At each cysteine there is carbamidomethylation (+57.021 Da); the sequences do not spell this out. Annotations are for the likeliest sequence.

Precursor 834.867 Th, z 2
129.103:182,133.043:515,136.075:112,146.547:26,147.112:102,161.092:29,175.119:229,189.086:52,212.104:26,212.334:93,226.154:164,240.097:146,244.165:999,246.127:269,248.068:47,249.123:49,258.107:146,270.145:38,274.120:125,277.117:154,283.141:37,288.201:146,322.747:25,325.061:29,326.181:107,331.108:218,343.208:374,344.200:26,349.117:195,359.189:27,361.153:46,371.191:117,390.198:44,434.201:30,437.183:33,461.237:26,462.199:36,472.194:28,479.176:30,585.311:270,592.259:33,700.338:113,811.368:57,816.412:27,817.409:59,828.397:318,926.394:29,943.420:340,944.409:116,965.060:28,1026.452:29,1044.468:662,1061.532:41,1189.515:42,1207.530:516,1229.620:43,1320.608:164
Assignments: 175.119 [y1]; 343.208 [y3]; 585.311 [y5]; 700.338 [y6]; 828.397 [y7]; 943.420 [y8]; 1044.468 [y9]; 1207.530 [y10]; 1320.608 [y11]; 189.086 [b2]; 349.117 [b3]; 462.199 [b4]; 326.181 [y3-NH3]; 811.368 [y7-NH3]; 926.394 [y8-NH3]; 1026.452 [y9-H2O]; 1189.515 [y10-H2O]; 331.108 [b3-H2O]; 161.092 [a2]; 246.127 [CL-CO internal]; 248.068 [SC internal]; 274.120 [CL internal]; 361.153 [SCL internal]; 437.183 [CLY internal]; 133.043 [imm C(cam)]; 136.075 [imm Y]
Top hit: TSCLYTDQDNQPAR
Probability: 0.99
Competing matches: none
PTMs: only the fixed ones | Elemental formula: C67H105N21O27S | Theoretical neutral mass: 1667.7209 Da | Explained intensity: 62% | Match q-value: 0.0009 | Observed mass: 1667.719 Da | Specificity: one end was not made by the enzyme

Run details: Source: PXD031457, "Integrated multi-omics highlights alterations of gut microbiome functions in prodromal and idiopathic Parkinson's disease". Experimental condition: organism: human gut metagenome; material: feces. Proteins were subjected to digestion with trypsin. Note that the instrument was Q Exactive HF.